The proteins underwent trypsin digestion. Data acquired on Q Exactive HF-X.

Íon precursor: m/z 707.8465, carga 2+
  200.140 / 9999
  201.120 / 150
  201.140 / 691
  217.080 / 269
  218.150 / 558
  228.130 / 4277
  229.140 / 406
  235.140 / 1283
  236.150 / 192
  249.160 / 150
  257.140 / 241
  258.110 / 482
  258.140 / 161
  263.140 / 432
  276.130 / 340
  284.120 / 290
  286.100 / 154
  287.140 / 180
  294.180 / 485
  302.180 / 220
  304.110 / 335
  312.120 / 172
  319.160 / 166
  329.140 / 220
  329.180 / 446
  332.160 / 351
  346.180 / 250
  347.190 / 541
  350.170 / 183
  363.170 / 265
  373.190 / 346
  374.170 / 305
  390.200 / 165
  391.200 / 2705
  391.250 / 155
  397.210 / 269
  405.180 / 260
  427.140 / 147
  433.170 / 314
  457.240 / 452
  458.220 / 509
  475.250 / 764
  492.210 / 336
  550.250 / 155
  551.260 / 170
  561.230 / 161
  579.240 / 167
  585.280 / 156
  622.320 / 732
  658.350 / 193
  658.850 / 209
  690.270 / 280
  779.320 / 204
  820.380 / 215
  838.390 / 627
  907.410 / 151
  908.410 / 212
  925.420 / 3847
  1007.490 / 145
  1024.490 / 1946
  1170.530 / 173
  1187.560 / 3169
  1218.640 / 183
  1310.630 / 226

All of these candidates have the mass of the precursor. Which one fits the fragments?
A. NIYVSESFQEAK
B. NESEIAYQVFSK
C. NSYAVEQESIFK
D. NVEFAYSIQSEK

(A)
The b and y ion matches total 10 for A, 0 for B, 1 for C and 1 for D.

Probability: 0.99
Fragment matches: [(200.140, "a2"), (228.130, "b2"), (925.420, "y8"), (1187.560, "y10"), (391.200, "b3"), (1024.490, "y9"), (475.250, "y4"), (622.320, "y5"), (838.390, "y7"), (218.150, "y2"), (347.190, "y3"), (458.220, "y4-NH3"), (258.110, "int. QE"), (457.240, "y4-H2O"), (329.180, "y3-H2O"), (263.140, "int. YV"), (332.160, "int. YVS-H2O"), (373.190, "b3-H2O"), (492.210, "int. ESFQ"), (374.170, "b3-NH3"), (217.080, "int. SE"), (346.180, "y6-H2O++"), (820.380, "y7-H2O"), (908.410, "y8-NH3"), (350.170, "int. YVS"), (1170.530, "y10-NH3"), (585.280, "y10-H2O++"), (907.410, "y8-H2O"), (201.120, "y2-NH3")]